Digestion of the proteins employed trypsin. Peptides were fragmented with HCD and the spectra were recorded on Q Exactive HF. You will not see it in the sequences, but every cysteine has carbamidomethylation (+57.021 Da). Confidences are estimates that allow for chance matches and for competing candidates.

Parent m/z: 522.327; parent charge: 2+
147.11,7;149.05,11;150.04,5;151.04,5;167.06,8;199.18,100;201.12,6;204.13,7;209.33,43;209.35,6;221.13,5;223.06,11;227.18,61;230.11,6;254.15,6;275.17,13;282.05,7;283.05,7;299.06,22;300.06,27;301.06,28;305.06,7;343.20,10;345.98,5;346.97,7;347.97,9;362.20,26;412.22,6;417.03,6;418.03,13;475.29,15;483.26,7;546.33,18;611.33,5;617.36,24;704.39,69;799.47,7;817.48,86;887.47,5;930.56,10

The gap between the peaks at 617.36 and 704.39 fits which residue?
The separation is 87.03, consistent with serine (S) at residue mass 87.03.

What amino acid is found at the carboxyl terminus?
Lysine (K)

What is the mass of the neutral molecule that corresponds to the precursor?
Mass (neutral) 1042.639 Da, computed as (m/z − 1.00728) × 2.

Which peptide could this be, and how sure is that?
LLLSAALSAGK, very high, 99%

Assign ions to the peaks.
147.11 -> y1, 199.18 -> a2, 201.12 -> LS internal, 204.13 -> y2, 227.18 -> b2, 230.11 -> SAA internal, 275.17 -> y3, 343.20 -> LSAA internal, 362.20 -> y4, 475.29 -> y5, 546.33 -> y6, 617.36 -> y7, 704.39 -> y8, 799.47 -> y9-H2O, 817.48 -> y9, 930.56 -> y10

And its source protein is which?
Chitinase-3-like protein 1 (Chi3l1, Q61362), residues 181 to 191.